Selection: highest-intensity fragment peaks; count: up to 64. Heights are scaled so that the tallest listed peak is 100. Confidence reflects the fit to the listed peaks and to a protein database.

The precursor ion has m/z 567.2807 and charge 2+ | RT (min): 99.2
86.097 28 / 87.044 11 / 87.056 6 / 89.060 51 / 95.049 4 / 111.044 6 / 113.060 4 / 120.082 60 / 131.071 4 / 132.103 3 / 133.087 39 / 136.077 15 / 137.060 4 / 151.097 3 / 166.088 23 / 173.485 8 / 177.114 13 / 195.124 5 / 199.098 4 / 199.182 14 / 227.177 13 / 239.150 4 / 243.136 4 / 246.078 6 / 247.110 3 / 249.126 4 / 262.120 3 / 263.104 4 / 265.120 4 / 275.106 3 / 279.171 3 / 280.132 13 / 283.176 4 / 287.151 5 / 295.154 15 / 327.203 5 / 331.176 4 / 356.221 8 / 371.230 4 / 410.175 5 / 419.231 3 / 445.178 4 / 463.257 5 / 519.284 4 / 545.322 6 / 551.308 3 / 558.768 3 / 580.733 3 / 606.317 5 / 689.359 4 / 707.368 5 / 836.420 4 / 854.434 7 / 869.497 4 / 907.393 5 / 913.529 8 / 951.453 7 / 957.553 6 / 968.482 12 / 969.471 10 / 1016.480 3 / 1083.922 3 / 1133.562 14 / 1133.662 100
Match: LLEYSTFNF
Estimated confidence: 0.99
PTMs: none
Calculated monoisotopic mass: 1132.5441 Da
Bonds covered: 7 of 8
Organism: Homo sapiens
Measured neutral mass: 1132.547 Da
Residues the ladder does not order: none
Peak labels:
86.097  immonium L/I
87.056  immonium N
120.082  immonium F
136.077  immonium Y
166.088  y1
199.182  a2
227.177  b2
262.120  y2-18
263.104  y2-17
280.132  y2
356.221  b3
410.175  y3-17
519.284  b4
558.768  p-17(2+)
606.317  b5
689.359  b6-18
707.368  b6
836.420  b7-18
854.434  b7
907.393  y7
951.453  b8-17
968.482  b8
1133.562  p

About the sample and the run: Source organism: Homo sapiens. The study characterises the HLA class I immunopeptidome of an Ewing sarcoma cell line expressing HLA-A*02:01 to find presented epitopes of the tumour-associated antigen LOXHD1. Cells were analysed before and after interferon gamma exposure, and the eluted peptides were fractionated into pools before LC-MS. Sample details: run type: fraction series; strain: SK-N-MC expressing HLA-A*02:01; material: cells; health: Ewing sarcoma; treatment: untreated; extract: HLA class I peptides (bb7.2 immunoprecipitation); fraction: 3. Data were acquired on peptides that had not been treated with a protease. Spectra were acquired on Orbitrap Fusion.